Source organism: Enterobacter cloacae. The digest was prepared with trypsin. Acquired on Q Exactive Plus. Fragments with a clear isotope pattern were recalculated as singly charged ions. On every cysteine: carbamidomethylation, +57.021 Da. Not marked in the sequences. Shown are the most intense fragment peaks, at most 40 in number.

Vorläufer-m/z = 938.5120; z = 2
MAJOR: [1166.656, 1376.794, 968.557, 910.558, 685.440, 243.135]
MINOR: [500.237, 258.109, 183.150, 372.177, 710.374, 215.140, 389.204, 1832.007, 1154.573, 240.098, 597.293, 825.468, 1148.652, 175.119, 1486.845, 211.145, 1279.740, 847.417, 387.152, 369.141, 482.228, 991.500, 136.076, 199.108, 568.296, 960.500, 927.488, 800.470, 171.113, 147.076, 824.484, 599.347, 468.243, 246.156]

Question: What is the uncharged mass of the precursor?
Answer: 1875.009 Da. Working: subtract the proton mass 1.00728 from the m/z, then multiply by 2.

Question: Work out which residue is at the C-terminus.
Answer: It is arginine (R).

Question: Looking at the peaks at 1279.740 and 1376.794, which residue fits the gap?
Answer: Spacing 97.054 -> proline (P), residue mass 97.053.

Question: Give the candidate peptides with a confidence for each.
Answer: LEEQPIPTPADGQVLLR - 99%

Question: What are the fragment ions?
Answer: int(PT-CO) (171.113), y(1) (175.119), int(PI-CO) (183.150), int(PT) (199.108), int(PI) (211.145), a(2) (215.140), int(EQ-H2O) (240.098), b(2) (243.135), int(EQ) (258.109), int(EEQ-H2O) (369.141), b(3) (372.177), int(EEQ) (387.152), int(EQPI) (468.243), b(4)-H2O (482.228), b(4) (500.237), b(5) (597.293), y(6) (685.440), b(6) (710.374), y(7) (800.470), y(9) (968.557), y(11)-H2O (1148.652), y(11) (1166.656), y(12) (1279.740), y(13) (1376.794), y(14)-H2O (1486.845)

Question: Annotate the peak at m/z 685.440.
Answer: The m/z 685.440 peak is y(6), meaning the last 6 residues (GQVLLR), charge 1+.

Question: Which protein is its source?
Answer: NADP-dependent oxidoreductase (HWQ14_15860, A0A7H8UHL3), residues 28 to 44.